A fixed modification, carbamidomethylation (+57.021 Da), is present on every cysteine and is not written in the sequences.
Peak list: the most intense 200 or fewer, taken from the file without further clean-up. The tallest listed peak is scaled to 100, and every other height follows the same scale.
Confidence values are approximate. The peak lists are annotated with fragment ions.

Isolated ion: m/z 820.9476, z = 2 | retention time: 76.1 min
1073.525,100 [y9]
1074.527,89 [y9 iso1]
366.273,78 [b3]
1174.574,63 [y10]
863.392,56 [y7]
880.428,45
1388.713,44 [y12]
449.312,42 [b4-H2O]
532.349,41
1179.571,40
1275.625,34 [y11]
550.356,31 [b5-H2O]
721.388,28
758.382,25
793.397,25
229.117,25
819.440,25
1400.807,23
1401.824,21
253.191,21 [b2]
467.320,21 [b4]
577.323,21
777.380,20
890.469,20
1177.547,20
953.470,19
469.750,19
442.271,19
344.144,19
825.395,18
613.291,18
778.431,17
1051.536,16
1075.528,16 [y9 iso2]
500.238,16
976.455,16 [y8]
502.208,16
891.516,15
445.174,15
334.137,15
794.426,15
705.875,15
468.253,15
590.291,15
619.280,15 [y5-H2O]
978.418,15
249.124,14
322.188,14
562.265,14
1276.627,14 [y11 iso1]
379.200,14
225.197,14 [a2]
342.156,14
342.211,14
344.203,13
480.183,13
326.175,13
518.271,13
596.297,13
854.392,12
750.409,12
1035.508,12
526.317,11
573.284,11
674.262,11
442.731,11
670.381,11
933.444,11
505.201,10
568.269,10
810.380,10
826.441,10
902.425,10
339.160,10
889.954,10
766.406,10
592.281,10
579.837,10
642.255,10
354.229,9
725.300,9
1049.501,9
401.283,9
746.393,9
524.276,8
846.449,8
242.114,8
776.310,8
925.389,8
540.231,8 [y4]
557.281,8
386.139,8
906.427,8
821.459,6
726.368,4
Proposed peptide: [+26.0157]-LLLTTPLPEPDSYR
Assignment confidence: high
Alternative assignments: none found
Mods: an acetaldehyde adduct on the N-terminus
Matched intensity: 36%
Backbone bonds with an ion: 7 of 13
Stretches of unproven order: L1-L2, P8-P10, D11-R14

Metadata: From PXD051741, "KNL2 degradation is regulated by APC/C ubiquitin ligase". Source species: Arabidopsis thaliana. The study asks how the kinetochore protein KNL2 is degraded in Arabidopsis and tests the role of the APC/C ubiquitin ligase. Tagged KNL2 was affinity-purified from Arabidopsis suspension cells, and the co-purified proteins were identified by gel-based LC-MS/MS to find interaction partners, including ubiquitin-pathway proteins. The sample: extract: IgG bead affinity purification, in-gel tryptic digest. The proteins were cleaved with trypsin. Instrument for these spectra: maXis.